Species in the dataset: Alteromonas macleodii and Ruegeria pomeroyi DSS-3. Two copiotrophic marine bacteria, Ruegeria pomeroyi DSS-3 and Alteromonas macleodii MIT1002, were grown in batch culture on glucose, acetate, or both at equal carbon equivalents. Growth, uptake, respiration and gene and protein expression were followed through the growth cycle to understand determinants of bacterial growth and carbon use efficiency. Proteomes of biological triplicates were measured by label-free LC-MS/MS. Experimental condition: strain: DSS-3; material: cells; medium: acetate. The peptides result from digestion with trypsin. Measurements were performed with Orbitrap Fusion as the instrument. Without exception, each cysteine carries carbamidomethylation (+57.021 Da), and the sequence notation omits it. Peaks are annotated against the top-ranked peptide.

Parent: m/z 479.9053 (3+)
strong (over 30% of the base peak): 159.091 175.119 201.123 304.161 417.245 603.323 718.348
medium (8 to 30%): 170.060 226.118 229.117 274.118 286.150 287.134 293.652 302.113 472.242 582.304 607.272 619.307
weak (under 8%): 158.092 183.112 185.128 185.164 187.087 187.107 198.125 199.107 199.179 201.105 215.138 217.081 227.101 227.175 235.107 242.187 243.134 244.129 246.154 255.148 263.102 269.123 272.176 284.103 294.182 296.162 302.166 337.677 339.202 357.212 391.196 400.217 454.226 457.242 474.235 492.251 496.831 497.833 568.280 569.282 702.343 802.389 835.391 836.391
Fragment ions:
158.092  y1-NH3
159.091  Imm-W
175.119  y1
201.123  a2
215.138  int LE-CO
217.081  int TD
229.117  b2
235.107  int DF-CO
242.187  int LK
243.134  int LE
244.129  int KD
263.102  int DF
274.118  int DW-CO
286.150  y2-H2O
287.134  y2-NH3
293.652  y4-NH3^2+
302.113  int DW
302.166  y4^2+
304.161  y2
339.202  b3-H2O
357.212  b3
391.196  int KDF
400.217  y3-NH3
417.245  y3
454.226  b4-H2O
472.242  b4
603.323  y4
619.307  b5
702.343  b6-H2O
718.348  y5
Suggested sequence: DLKDFTDWLER
ID confidence: 99%
PTMs: none | Monoisotopic mass: 1436.6936 Da | Explained intensity: 81% | Protein match: Tyrosine recombinase XerD (xerD, Q5LSY2) | Position in protein: 36-46 | Precursor neutral mass: 1436.694 Da